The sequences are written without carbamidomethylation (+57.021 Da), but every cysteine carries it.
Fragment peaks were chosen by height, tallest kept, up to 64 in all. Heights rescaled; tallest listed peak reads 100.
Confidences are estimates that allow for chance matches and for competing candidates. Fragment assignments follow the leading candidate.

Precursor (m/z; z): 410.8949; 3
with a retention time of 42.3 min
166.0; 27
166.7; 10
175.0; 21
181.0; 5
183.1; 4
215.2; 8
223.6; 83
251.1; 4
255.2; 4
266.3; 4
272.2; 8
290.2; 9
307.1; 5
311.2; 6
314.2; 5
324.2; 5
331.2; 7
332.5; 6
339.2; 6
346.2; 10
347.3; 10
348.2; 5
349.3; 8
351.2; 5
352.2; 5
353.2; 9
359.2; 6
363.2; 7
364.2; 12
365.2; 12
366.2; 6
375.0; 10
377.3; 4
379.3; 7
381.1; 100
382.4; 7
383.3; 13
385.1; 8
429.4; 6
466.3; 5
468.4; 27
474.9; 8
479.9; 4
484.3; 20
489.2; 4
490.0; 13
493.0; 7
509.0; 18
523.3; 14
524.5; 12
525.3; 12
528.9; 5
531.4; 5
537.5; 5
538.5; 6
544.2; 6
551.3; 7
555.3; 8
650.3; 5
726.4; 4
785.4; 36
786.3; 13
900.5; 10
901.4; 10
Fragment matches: y2 2+ (166.0), y1 (175.0), b1 (183.1), y3 2+ (223.6), y2-NH3 (314.2), y2 (331.2), b3 (353.2), y6 2+ (383.3), b4 (466.3), y8 2+ (468.4), b5 (523.3), b9 2+ (528.9), y4-NH3 (544.2), b7 (785.4), b7 13C (786.3), b8 (900.5)
Sequences that fit:
#1 [Delta:H(2)C(2)]-RLGIGFDDRR (0.45)
#2 [Delta:H(2)C(2)]-RLGLGFDDRR (0.45)
The I/L forms fit the peaks equally well.

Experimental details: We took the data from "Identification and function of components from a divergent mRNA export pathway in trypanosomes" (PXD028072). Organism of origin: Trypanosoma cruzi Dm28c. Recorded for this sample: strain: Dm28c; treatment: pull-down bait TcSub2. The proteins had been digested by trypsin. The mass spectrometer was LTQ Orbitrap XL ETD. Fragments were measured at unit resolution, so match them within 0.5 m/z.